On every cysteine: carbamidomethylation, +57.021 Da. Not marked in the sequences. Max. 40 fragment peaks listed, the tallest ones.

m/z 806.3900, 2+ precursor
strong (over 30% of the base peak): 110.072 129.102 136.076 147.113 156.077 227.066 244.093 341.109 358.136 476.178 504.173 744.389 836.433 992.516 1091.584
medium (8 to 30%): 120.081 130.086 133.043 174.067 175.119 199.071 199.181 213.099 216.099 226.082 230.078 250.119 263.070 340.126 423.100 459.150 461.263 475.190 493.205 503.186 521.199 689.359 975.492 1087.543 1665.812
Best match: QDNYVGVFNNNTVK [very high]
PTMs: none; Chemical formula: C70H106N20O24; Calculated monoisotopic mass: 1610.7689 Da; Error: -2.1 ppm; Backbone bonds with an ion: 7 of 13; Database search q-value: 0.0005; Organism: Spodoptera frugiperda; Precursor neutral mass: 1610.765 Da
Peak labels: 120.081 immonium F, 129.102 y1-H2O, 130.086 y1-NH3, 136.076 immonium Y, 147.113 y1, 216.099 a2, 226.082 b2-H2O, 227.066 b2-NH3, 230.078 DN internal, 244.093 b2, 340.126 b3-H2O, 341.109 b3-NH3, 358.136 b3, 493.205 a4, 503.186 b4-H2O, 504.173 b4-NH3, 521.199 b4, 689.359 y6, 836.433 y7, 975.492 y9-NH3, 992.516 y9, 1091.584 y10

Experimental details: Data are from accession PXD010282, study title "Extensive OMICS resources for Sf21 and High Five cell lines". The study covers Spodoptera frugiperda and Trichoplusia ni. Recorded for this sample: strain: Sf21; material: cells; extract: tryptic peptides, high pH reversed-phase prefractionated; method: MaxQuant Andromeda peak list, HCD FTMS. The peptides result from digestion with trypsin. Where isotope peaks gave a fragment's charge, it was converted to its singly charged m/z.